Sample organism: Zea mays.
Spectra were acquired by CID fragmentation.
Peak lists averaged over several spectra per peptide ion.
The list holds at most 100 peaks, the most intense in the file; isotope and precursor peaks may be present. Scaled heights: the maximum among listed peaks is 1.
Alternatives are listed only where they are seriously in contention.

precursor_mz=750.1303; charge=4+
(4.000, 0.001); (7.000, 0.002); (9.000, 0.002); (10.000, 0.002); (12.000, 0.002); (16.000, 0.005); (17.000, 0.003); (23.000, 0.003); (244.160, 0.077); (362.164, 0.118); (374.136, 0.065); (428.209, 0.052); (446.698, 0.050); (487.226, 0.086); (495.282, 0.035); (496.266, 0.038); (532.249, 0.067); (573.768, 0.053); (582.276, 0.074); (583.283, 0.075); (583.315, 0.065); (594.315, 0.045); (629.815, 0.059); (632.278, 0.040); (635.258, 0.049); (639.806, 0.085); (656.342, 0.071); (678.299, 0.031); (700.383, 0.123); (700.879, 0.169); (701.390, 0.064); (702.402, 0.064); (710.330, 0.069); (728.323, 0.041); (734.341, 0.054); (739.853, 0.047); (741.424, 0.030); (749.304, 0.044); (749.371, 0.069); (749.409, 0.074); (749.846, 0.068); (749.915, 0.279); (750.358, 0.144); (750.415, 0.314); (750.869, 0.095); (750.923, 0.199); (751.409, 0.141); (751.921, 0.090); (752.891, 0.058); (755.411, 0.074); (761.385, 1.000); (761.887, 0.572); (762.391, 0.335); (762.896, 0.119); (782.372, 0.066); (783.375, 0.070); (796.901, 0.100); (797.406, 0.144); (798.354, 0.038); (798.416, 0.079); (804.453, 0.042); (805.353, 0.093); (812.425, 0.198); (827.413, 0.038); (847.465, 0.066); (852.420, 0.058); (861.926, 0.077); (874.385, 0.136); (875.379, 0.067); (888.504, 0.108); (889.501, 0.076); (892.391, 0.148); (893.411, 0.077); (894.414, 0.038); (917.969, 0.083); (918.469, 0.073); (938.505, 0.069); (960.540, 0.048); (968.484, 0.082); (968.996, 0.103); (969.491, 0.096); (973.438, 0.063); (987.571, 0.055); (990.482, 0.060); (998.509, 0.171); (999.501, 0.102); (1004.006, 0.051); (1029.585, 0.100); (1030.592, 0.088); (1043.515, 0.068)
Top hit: VFDVDTGASVATLEAPPSEIWGVQFHPK
How sure: 0.99
Modifications: none | Chemical formula: C138H205N33O42 | Calculated monoisotopic mass: 2996.4920 Da | Bonds covered: 14 of 27 | Order taken from the database: V1-D3, V4-G7, L13-E14, P16-I20, Q24-H26, P27-K28
Fragment matches:
244.160  y2 +PK
656.342  y5 +QFH
755.411  y6 +V
812.425  y7 +G
998.509  y8 +W
761.385  y13(2+)
796.901  y14(2+) +A
917.969  y16(2+) +LE
968.484  y17(2+) +T
1004.006  y18(2+) +A
362.164  b3 +VFD
734.341  b7
805.353  b8 +A
892.391  b9 +S
852.420  y15-18(2+)
874.385  b9-18
973.438  b10-18
710.330  internal PPSEIW
761.887  y13(2+) M+1
762.391  y13(2+) M+2
762.896  y13(2+) M+3
797.406  y14(2+) M+1
875.379  b9-18 M+1
918.469  y16(2+) M+1
968.996  y17(2+) M+1
969.491  y17(2+) M+2
999.501  y8 M+1